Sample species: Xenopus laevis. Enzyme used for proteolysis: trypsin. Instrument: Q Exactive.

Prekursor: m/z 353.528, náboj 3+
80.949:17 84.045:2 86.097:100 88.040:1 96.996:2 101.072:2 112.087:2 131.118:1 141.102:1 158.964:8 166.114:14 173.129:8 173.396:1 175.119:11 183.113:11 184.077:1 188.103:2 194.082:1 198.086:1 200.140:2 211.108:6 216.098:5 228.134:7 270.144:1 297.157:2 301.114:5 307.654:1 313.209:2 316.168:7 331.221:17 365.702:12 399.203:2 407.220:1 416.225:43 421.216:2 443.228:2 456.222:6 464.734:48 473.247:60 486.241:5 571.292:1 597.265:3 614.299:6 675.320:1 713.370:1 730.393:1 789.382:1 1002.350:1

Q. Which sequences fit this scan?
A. {"LNTVQGDRR": "99%"}

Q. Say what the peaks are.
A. y1 = 175.119, y2 = 331.221, y2^2 = 166.114, y5^2 = 316.168, y6 = 730.393, y6^2 = 365.702, y7^2 = 416.225, y8^2 = 473.247, b2 = 228.134, y2-H2O = 313.209, y4-NH3 = 486.241, y5-NH3 = 614.299, y5-NH3^2 = 307.654, y6-NH3 = 713.370, y7-H2O^2 = 407.220, y8-NH3^2 = 464.734, b2-NH3 = 211.108, a2 = 200.140, internal NT-CO = 188.103, internal NT-H2O = 198.086, internal NT = 216.098, internal QGD = 301.114, internal NTVQ = 443.228, imm(Q-NH3) = 84.045, imm(L/I) = 86.097, imm(D) = 88.040, imm(Q) = 101.072, imm(R-NH3) = 112.087

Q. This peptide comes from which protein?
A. Vitellogenin B1 (vtg b1, Q7SZF6), residues 1005 to 1013; number of other genes with the same peptide: 1.

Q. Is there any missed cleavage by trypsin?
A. Yes; the enzyme missed 1, after R8.